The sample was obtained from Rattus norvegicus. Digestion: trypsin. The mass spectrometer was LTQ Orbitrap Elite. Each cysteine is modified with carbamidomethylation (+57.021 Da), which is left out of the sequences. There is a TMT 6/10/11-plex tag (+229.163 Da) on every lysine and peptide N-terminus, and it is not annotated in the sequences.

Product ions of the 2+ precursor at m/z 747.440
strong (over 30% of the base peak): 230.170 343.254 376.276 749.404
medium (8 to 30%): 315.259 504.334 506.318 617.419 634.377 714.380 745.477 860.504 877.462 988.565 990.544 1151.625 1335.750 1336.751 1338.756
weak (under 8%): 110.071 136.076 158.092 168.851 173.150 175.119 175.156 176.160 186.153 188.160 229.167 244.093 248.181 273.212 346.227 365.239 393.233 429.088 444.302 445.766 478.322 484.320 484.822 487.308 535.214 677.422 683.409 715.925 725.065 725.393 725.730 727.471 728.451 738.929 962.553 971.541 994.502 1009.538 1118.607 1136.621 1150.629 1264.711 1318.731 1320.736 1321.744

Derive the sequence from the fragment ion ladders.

The 2+ precursor ion, m/z 747.440, has neutral mass 1492.865 Da.

y series read C-terminus first; origin at water plus a proton (19.018):
y1 376.276: +357.258 = K(+229.16)
y2 504.334: +128.058 = Q
y3 617.419: +113.085 = L/I
y4 745.477: +128.058 = Q
y5 860.504: +115.027 = D
y6 988.565: +128.061 = Q
y7 1151.625: +163.060 = Y
Delta (MH+ - last y): 342.25 = L/I with the terminal +229.16

From a start of one proton (1.007), the b ions read from the N-terminal end:
b1 343.254: +342.247 = L/I with the terminal +229.16
b2 506.318: +163.064 = Y
b3 634.377: +128.059 = Q
b4 749.404: +115.027 = D
b5 877.462: +128.058 = Q
b6 990.544: +113.082 = L/I
b7 1118.607: +128.063 = Q
From: last b ion; to: whole peptide (MH+ - H2O); difference: 357.26 = K(+229.16)

LYQDQLQK is the matched peptide, and its calculated mass is 1492.866 Da. The masses do not tell L from I, so that choice is not read from the ladders.

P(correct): 99%
Assignments: 376.276 (y1), 504.334 (y2), 617.419 (y3), 745.477 (y4), 860.504 (y5), 988.565 (y6), 1151.625 (y7), 343.254 (b1), 506.318 (b2), 634.377 (b3), 749.404 (b4), 877.462 (b5), 990.544 (b6), 1118.607 (b7), 487.308 (y2-NH3), 727.471 (y4-H2O), 728.451 (y4-NH3), 971.541 (y6-NH3), 315.259 (a1), 478.322 (a2), 962.553 (a6), 738.929 (precursor-NH3++), 244.093 (int. QD), 535.214 (int. YQDQ), 136.076 (imm(Y)), 230.170 (cleaved tag)